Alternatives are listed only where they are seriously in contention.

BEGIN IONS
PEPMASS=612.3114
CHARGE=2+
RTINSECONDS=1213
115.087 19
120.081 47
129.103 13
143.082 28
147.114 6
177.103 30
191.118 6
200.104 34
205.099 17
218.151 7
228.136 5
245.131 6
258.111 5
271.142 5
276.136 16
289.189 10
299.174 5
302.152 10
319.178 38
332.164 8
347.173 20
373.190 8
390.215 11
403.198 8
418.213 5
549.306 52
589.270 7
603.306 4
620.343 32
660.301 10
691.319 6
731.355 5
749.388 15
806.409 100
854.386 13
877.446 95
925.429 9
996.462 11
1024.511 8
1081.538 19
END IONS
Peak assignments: 115.087 a2, 120.081 imm F, 129.103 y1-H2O, 143.082 b2, 147.114 y1, 177.103 GF-CO internal, 200.104 b3, 205.099 GF internal, 218.151 y2, 258.111 AGE internal, 276.136 AGF internal, 289.189 y3, 319.178 a4, 332.164 APY internal, 347.173 b4, 390.215 a5, 403.198 APYA internal, 418.213 b5, 549.306 y5, 603.306 precursor-H2O 2+, 620.343 y6, 749.388 y7, 806.409 y8, 877.446 y9, 1024.511 y10, 1081.538 y11
Top candidate: AAGFAGEAPYAAK (very strong)
Formula: C56H82N14O17
Calculated mass: 1222.5982 Da
Precursor error: +8.2 ppm
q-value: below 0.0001
Measured neutral mass: 1222.608 Da
Residues the ladder does not order: P9-Y10

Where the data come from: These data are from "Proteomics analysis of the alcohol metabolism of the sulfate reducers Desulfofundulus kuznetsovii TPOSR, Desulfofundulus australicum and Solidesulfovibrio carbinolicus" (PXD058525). Recorded for this sample: material: cells; genotype: wild type; treatment: electron donor: methanol; dose: 20 mM; medium: sulfate basal medium with cobalt and vitamin B12; time: mid-exponential phase. For digestion, trypsin was used. Fragmentation by HCD; spectra measured on Orbitrap Exploris 480.